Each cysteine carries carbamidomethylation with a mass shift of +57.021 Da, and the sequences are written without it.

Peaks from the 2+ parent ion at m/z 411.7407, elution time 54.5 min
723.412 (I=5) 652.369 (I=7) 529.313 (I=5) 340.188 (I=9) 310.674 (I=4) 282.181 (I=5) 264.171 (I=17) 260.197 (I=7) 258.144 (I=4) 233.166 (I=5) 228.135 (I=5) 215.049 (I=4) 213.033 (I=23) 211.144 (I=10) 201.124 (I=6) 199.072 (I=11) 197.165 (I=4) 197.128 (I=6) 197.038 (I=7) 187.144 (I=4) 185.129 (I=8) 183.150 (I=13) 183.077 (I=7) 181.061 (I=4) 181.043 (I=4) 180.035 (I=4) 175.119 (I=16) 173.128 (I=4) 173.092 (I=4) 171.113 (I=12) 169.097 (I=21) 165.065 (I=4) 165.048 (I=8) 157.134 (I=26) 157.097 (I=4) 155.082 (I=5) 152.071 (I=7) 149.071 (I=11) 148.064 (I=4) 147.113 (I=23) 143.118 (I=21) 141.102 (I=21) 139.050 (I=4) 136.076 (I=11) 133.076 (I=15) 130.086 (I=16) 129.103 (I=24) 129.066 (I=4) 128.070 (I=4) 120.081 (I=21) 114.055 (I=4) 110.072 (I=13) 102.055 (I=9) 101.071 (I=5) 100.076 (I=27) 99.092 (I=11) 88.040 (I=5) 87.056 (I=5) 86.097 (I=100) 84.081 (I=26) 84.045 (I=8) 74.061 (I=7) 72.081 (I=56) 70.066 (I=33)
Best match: VATGSFLK
Match probability: 95%
Could also be: none
Modifications: none
Matched intensity: 42%
Bond coverage: 4 of 7
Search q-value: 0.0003
Taxon: Caenorhabditis elegans
Precursor neutral mass: 821.467 Da
Stretches of unproven order: T3-F6
Marked peaks: immonium V 72.08 | immonium T 74.06 | immonium K-NH3 84.08 | immonium L/I 86.10 | immonium F 120.08 | y1-H2O 129.10 | y1-NH3 130.09 | a2 143.12 | y1 147.11 | b2 171.11 | y2 260.20 | y6 652.37 | y7 723.41

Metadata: The study's record names Caenorhabditis elegans and Homo sapiens. Proteolysis: trypsin. Setup: Q Exactive HF, HCD.